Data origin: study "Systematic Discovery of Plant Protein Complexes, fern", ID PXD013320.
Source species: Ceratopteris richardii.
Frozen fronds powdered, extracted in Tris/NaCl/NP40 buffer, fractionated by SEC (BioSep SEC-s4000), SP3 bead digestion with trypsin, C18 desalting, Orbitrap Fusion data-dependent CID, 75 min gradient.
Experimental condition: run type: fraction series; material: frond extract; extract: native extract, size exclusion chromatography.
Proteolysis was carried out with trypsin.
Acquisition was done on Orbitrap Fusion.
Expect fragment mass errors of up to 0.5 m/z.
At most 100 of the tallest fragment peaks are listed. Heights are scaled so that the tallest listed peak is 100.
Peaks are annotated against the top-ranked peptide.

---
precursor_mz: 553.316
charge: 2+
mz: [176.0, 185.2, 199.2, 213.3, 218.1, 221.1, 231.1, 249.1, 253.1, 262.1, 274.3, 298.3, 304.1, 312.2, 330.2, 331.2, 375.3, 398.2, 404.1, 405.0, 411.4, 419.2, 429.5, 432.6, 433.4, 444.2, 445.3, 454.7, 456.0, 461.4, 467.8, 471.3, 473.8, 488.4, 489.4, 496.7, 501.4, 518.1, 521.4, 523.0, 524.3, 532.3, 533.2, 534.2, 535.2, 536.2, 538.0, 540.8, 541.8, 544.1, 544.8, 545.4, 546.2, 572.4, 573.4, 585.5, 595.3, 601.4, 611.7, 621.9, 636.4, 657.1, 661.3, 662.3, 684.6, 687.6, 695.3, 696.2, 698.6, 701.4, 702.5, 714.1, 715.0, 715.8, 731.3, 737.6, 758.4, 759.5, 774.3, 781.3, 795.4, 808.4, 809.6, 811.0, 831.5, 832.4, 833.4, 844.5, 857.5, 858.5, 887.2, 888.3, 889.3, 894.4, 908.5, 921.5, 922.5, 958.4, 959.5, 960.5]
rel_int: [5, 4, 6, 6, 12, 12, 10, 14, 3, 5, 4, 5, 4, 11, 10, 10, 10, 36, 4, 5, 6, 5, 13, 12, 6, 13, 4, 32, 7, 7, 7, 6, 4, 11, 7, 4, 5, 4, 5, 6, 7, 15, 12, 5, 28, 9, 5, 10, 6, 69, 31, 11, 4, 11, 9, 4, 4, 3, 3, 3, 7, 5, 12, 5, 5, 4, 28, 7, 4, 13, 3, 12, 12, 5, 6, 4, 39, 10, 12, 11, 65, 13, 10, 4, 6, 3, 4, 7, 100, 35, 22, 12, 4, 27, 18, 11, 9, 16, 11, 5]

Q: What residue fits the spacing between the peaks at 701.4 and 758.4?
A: The interval measures 57.0 and matches glycine (G), residue mass 57.0.

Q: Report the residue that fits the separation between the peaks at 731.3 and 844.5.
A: Gap: 113.2 | Match: leucine or isoleucine (L/I) | Residue mass: 113.1

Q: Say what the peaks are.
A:
262.1	y2+ +DK
701.4	y6+
758.4	y7+ +G
857.5	y8+ +V
429.5	y8++
958.4	y9+ +T
249.1	b2+ +FT
731.3	b7+
844.5	b8+ +L
231.1	b2-H2O+
330.2	b3-H2O+
221.1	a2+
544.1	precursor-H2O++
702.5	y6+ isotope
759.5	y7+ isotope
858.5	y8+ isotope

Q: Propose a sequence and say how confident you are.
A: FTVGNVLLDK (near certain, 99%)

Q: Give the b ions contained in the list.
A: b2, b7 and b8.

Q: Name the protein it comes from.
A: Uncharacterized protein (KP509_10G078800, A0A8T2TWR8), residues 150 to 159; the same sequence is also encoded elsewhere (other genes: 1).